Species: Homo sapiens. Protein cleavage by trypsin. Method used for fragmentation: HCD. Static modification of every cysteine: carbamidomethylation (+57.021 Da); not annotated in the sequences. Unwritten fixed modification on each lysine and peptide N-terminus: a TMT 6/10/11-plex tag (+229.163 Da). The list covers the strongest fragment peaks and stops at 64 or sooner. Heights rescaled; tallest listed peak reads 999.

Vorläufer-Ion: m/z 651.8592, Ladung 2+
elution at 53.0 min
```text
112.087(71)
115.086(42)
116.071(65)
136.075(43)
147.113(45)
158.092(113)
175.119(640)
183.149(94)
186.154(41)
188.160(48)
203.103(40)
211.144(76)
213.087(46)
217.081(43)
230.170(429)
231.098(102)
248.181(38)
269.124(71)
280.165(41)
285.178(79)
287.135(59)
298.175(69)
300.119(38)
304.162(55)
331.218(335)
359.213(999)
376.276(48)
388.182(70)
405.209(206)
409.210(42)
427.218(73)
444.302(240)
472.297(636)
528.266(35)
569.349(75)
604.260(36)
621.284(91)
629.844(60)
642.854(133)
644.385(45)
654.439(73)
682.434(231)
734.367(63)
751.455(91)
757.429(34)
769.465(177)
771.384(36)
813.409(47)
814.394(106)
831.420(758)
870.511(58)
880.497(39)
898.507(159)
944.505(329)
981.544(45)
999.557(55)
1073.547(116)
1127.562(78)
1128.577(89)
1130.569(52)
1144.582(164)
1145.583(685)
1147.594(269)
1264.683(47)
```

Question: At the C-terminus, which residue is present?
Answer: The residue is arginine (R).

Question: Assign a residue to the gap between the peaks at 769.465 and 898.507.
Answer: Observed difference: 129.042. Matching residue: glutamate (E). Residue mass: 129.043.

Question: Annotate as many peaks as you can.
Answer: 175.119 (y1 +R); 304.162 (y2 +E); 405.209 (y3 +T); 621.284 (y5 +SE); 734.367 (y6 +L); 831.420 (y7 +P); 944.505 (y8 +I); 359.213 (b1 +E); 472.297 (b2 +I); 569.349 (b3 +P); 682.434 (b4 +L); 769.465 (b5 +S); 898.507 (b6 +E); 999.557 (b7 +T); 158.092 (y1-17); 287.135 (y2-17); 388.182 (y3-17); 604.260 (y5-17); 813.409 (y7-18); 814.394 (y7-17); 751.455 (b5-18); 880.497 (b6-18); 981.544 (b7-18); 331.218 (a1); 444.302 (a2); 654.439 (a4); 870.511 (a6); 642.854 (precursor-18^2+); 183.149 (IP-28 internal); 203.103 (ET-28 internal); 211.144 (IP internal); 213.087 (ET-18 internal); 217.081 (SE internal); 231.098 (ET internal); 280.165 (PLS-18 internal); 298.175 (PLS internal); 427.218 (PLSE internal); 528.266 (PLSET internal); 112.087 (R-17 immonium); 230.170 (whole tag)

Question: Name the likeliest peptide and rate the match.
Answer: EIPLSETER (0.99)